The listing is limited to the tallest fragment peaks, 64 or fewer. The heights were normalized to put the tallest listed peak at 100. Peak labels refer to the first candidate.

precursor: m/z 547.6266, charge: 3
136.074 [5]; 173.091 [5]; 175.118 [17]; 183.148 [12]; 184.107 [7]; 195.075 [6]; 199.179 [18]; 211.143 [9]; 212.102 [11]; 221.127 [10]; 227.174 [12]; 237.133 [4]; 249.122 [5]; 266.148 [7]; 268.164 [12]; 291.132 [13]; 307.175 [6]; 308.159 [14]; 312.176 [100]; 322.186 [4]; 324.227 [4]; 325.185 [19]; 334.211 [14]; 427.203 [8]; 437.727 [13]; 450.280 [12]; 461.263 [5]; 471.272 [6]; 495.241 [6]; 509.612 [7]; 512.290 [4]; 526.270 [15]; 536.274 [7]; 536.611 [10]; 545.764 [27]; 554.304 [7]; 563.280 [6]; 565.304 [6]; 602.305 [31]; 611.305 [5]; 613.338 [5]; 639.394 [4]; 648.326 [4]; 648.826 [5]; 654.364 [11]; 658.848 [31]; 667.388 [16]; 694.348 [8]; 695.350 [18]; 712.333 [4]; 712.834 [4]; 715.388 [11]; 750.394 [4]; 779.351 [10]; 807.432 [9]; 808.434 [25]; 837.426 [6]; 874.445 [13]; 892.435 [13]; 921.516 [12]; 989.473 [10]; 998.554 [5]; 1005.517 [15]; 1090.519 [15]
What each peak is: 175.118 = y1 +R | 312.176 = y2 +H | 427.203 = y3 +D | 526.270 = y4 +V | 654.364 = y5 +K | 874.445 = y7 +GY | 437.727 = y7 2+ | 989.473 = y8 +D | 495.241 = y8 2+ | 1090.519 = y9 +T | 545.764 = y9 2+ | 602.305 = y10 2+ +L | 658.848 = y11 2+ +L | 715.388 = y12 2+ +L | 509.612 = y13 3+ +P | 212.102 = b2 +NP | 325.185 = b3 +L | 195.075 = b2-NH3 | 307.175 = b3-H2O | 308.159 = b3-NH3 | 750.394 = b7-NH3 | 184.107 = a2 | 183.148 = int. PL-CO | 199.179 = int. LL-CO | 211.143 = int. PL | 227.174 = int. LL | 324.227 = int. PLL | 136.074 = imm. Y
Leading candidate: NPLLLTDGYKVDHR
Chance of being right: 99%
Runners-up: n/a
Mods: none
Molecular formula: C73H117N21O22
Organism: Flavobacterium johnsoniae
Precursor neutral mass: 1639.858 Da
Residues the ladder does not order: G8-Y9
Probably co-isolated: ATILEDFRK/2 at m/z 546.80, with 173.091 = b2 | 450.280 = y3 | 565.304 = y4 | 694.348 = y5 | 807.432 = y6

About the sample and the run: Sample species: Flavobacterium johnsoniae UW101. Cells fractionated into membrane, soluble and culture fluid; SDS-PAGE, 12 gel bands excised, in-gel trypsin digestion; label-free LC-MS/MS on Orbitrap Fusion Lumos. Recorded for this sample: strain: UW101; material: soluble fraction; extract: SDS-PAGE gel bands, trypsin digest. The proteins underwent trypsin digestion. Instrument of acquisition: Orbitrap Fusion Lumos.